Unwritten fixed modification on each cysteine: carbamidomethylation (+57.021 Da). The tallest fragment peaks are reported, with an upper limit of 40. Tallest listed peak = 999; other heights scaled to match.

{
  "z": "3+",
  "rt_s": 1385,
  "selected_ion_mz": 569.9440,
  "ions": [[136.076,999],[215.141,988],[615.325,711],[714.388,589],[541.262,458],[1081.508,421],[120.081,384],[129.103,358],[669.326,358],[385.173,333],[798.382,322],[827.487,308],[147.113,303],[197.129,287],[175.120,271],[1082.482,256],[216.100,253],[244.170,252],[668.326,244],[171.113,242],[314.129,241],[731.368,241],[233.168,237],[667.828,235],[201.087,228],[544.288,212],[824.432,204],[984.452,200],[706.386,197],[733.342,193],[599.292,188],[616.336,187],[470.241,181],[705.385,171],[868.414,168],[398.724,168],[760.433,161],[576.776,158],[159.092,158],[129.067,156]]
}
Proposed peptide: EIPTDAPWEAQHADK
Probability: 99%
Mass error: +11.8 ppm
Intensity explained: 36%
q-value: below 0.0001
Organism: Homo sapiens
Precursor neutral mass: 1706.810 Da
Annotated peaks: y1-H2O = 129.103, y1 = 147.113, imm(W) = 159.092, a2 = 215.141, int. PTDA = 385.173, y4 = 470.241, y9 2+ = 541.262, y10 2+ = 576.776, y6 = 669.326, y13 2+ = 733.342, y7 = 798.382, y8 = 984.452, y9 = 1081.508

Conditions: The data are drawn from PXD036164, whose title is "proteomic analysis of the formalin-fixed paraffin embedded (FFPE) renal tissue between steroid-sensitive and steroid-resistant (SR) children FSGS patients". Species: Homo sapiens. Sample details: material: kidney biopsy, formalin-fixed paraffin-embedded; clinical group: focal segmental glomerulosclerosis (children). The digestion used trypsin. Tandem mass spectra were obtained on Q Exactive HF by means of HCD fragmentation.